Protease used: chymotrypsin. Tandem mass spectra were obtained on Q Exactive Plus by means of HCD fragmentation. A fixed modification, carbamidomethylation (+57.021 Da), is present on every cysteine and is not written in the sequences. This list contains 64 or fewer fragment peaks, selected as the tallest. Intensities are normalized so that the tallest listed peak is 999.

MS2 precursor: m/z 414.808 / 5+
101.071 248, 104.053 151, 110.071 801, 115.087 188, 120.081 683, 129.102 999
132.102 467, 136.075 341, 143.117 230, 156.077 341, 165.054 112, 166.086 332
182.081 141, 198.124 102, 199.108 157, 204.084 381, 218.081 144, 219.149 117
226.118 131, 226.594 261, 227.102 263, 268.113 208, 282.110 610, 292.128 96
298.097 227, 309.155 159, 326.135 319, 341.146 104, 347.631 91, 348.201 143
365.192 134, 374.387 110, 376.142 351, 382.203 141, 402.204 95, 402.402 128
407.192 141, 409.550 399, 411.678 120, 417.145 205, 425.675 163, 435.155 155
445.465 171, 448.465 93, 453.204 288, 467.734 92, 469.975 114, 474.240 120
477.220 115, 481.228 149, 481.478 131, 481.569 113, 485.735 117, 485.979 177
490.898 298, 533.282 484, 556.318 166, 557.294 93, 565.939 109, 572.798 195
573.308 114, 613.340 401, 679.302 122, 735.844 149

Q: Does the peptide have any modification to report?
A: No modification to report.

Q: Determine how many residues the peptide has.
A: Residues: 17.

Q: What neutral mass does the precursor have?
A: 2069.004 Da, where the mass equals 5 times (m/z − 1.00728).

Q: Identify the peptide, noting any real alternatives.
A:
1. HCHQMGVVHRDLKPENL	very high

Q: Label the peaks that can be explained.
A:
imm Q	101.071
imm M	104.053
imm H	110.071
y(1)	132.102
b(3)++	218.081
b(4)++	282.110
b(2)	298.097
PEN internal	341.146
b(5)++	347.631
b(6)++	376.142
b(3)-H2O	417.145
b(7)++	425.675
b(3)	435.155
b(11)+++	453.204
b(12)+++	490.898
b(11)++	679.302
b(12)++	735.844
Probable co-eluting peptide: HLGGPAVGPRGNL, charge 3, m/z 415.57; its peaks: b(4) 365.192, b(6) 533.282, y(5) 556.318, y(6) 613.340